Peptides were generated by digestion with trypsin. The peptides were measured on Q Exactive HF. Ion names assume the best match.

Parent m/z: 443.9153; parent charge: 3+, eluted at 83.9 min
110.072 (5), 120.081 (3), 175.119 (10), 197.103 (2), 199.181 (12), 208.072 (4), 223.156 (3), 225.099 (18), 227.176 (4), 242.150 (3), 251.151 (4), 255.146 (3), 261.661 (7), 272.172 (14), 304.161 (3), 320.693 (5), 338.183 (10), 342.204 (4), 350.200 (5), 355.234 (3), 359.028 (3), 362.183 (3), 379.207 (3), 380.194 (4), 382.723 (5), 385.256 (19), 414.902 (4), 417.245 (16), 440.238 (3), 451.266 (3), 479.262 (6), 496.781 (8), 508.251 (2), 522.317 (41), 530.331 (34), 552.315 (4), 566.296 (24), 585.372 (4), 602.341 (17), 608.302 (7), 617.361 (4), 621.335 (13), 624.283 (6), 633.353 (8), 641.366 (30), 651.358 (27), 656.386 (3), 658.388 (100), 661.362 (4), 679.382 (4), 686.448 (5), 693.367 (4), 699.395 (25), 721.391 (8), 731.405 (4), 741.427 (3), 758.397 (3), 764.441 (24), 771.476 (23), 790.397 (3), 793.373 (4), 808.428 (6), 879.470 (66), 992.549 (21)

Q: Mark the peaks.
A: 110.072 (immonium H); 175.119 (y1); 197.103 (a2); 223.156 (internal HI-CO); 225.099 (b2); 251.151 (internal HI); 255.146 (y2-NH3); 261.661 (y4 2+); 272.172 (y2); 338.183 (b3); 342.204 (internal ILD); 362.183 (internal IEH-H2O); 380.194 (internal IEH); 382.723 (y6 2+); 385.256 (y3); 414.902 (y10 3+); 440.238 (y7 2+); 451.266 (b4); 479.262 (internal HILD); 496.781 (y8 2+); 522.317 (y4); 566.296 (b5); 633.353 (y5-H2O); 651.358 (y5); 661.362 (b6-H2O); 679.382 (b6); 764.441 (y6); 808.428 (b7); 879.470 (y7); 992.549 (y8)

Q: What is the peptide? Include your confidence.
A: SHILDIEHLPR, 0.99
Probably co-isolated: LLQIIER, charge 2, m/z 442.78; its peaks: 227.176 (b2); 304.161 (y2); 355.234 (b3); 417.245 (y3); 530.331 (y4); 658.388 (y5); 771.476 (y6)